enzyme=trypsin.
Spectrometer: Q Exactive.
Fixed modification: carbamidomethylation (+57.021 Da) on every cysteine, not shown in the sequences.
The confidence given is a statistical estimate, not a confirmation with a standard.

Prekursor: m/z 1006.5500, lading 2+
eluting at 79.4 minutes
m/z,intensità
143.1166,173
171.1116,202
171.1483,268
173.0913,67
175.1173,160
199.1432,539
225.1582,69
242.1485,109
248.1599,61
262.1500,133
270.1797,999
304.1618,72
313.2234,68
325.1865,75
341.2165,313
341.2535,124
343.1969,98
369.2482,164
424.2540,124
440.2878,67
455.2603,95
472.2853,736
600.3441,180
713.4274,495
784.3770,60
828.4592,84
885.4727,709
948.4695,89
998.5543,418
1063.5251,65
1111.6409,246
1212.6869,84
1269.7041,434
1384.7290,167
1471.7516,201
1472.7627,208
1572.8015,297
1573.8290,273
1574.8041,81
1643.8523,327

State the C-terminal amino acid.
Arginine, i.e. R.

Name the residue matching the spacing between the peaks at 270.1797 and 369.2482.
The spacing of 99.0685 matches valine (V), whose residue mass is 99.0684.

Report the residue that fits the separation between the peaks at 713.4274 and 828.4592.
They sit 115.0318 apart, and that matches aspartate (D) (residue mass 115.0269).

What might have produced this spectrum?
VVAVATSDGTLIGDIQPLSR
Conf.: firm

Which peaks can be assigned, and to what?
270.1797 = b3; 472.2853 = y4; 885.4727 = y8; 199.1432 = b2; 713.4274 = y6; 1269.7041 = y12; 998.5543 = y9; 1643.8523 = y16; 341.2165 = internal VAVA; 1572.8015 = y15; 171.1483 = a2; 1111.6409 = y10; 1472.7627 = y14 isotope; 171.1116 = internal VA; 1471.7516 = y14; 600.3441 = y5; 143.1166 = internal VA-CO; 1384.7290 = y13; 369.2482 = b4; 175.1173 = y1; 262.1500 = y2; 341.2535 = a4; 242.1485 = internal IQ; 343.1969 = internal AVAT; 455.2603 = y4-NH3; 1212.6869 = y11; 828.4592 = y7; 173.0913 = internal AT; 440.2878 = b5

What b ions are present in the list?
b2, b3, b4 and b5.

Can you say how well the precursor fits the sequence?
theoretical_mz=1006.5548; error=-4.7 ppm.

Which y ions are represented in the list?
y1, y2, y4, y5, y6, y7, y8, y9, y10, y11, y12, y13, y14, y15 and y16.